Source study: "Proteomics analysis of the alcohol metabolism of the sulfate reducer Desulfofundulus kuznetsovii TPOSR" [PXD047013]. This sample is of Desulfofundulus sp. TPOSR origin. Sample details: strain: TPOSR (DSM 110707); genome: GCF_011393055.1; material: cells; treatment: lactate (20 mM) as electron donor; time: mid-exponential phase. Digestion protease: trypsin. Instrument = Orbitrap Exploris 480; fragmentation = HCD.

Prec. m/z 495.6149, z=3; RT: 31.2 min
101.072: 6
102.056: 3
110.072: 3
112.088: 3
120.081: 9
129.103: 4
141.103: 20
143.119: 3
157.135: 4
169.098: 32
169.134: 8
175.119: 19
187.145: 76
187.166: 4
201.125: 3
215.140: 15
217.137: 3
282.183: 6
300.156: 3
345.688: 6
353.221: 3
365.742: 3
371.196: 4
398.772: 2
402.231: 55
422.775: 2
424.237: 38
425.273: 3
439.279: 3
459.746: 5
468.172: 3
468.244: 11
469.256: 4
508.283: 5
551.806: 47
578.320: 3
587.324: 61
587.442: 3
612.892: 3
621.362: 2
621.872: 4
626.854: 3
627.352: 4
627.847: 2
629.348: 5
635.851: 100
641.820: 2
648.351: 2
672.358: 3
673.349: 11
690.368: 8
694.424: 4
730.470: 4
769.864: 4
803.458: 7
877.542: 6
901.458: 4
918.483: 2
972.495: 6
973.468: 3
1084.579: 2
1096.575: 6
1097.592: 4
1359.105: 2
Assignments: 175.12 [y1] | 690.37 [y5] | 345.69 [y5++] | 803.46 [y6] | 402.23 [y6++] | 918.48 [y7] | 459.75 [y7++] | 551.81 [y9++] | 587.32 [y10++] | 635.85 [y11++] | 424.24 [y11+++] | 215.14 [b2] | 672.36 [y5-H2O] | 673.35 [y5-NH3] | 901.46 [y7-NH3] | 972.50 [y8-NH3] | 578.32 [y10-H2O++] | 187.15 [a2] | 141.10 [internal PA-CO] | 169.10 [internal PA] | 282.18 [internal LPA] | 300.16 [internal IAD] | 353.22 [internal PAIA] | 371.20 [internal AIAD] | 468.24 [internal PAIAD] | 112.09 [immonium R-NH3] | 120.08 [immonium F]
Proposed sequence: TLPAIADIPFRDR
Est. probability: 0.99
Alternative assignments: none
Formula: C67H109N19O19
Calculated monoisotopic mass: 1483.8147 Da
Precursor error: +5.5 ppm
Bond coverage: 7 of 12
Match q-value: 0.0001
Protein match: Iron-sulfur cluster-binding protein (SAMN02745219_00336, A0A1M6B7J8)
Protein positions: 447-459